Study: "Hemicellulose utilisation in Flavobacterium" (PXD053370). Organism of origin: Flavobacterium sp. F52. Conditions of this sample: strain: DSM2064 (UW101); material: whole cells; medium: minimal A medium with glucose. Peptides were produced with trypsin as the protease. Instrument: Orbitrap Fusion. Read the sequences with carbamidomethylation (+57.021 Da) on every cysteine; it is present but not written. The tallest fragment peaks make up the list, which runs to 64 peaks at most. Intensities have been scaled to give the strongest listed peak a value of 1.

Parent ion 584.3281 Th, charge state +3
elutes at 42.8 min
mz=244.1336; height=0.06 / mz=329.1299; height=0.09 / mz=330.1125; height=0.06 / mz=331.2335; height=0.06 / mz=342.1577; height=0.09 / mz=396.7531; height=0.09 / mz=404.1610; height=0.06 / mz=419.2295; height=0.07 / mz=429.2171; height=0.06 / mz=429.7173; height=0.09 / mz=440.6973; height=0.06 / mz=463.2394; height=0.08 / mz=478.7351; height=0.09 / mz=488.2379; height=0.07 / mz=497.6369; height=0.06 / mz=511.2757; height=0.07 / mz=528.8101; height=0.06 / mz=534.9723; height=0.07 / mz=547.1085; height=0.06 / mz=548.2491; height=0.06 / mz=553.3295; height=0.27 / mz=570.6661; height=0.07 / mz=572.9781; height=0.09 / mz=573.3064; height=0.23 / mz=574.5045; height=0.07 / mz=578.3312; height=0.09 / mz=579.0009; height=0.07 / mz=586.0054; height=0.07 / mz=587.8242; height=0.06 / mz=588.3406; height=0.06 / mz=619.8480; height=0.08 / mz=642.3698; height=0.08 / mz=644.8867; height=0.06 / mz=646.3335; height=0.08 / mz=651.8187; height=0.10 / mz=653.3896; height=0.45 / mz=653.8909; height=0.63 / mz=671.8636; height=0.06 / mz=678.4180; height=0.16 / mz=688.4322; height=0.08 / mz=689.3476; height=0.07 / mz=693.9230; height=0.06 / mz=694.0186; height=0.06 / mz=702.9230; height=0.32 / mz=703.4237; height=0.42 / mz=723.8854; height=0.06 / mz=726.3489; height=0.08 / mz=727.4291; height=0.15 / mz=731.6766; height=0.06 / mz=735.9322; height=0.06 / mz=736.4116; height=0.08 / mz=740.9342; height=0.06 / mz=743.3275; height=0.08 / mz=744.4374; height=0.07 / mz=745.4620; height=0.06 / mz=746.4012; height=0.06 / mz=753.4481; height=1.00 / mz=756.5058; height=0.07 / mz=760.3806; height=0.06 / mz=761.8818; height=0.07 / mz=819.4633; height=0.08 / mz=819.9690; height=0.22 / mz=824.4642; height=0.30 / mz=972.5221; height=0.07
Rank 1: NMTVSLADKIIFSAIK
Confidence in the match: very likely
Chemical formula: C79H135N19O23S
Monoisotopic mass: 1749.9699 Da
Precursor error: -4.2 ppm
From protein: Glycerol-3-phosphate dehydrogenase (gpsA, A0A1G5CGL1)
Order not fixed by the main ion series: N1-M2, S5-L6, A7-I10, I11-S13, I15-K16
Peak labels: 329.1299 = b3-H2O, 330.1125 = b3-NH3, 331.2335 = y3, 419.2295 = int IFSA, 553.3295 = y10^2, 578.3312 = p-H2O^3, 644.8867 = y12-NH3^2, 653.3896 = y12^2, 653.8909 = y12^2 isotope, 678.4180 = y6, 693.9230 = y13-H2O^2, 702.9230 = y13^2, 703.4237 = y13^2 isotope, 744.4374 = y14-H2O^2, 746.4012 = b14^2, 753.4481 = y14^2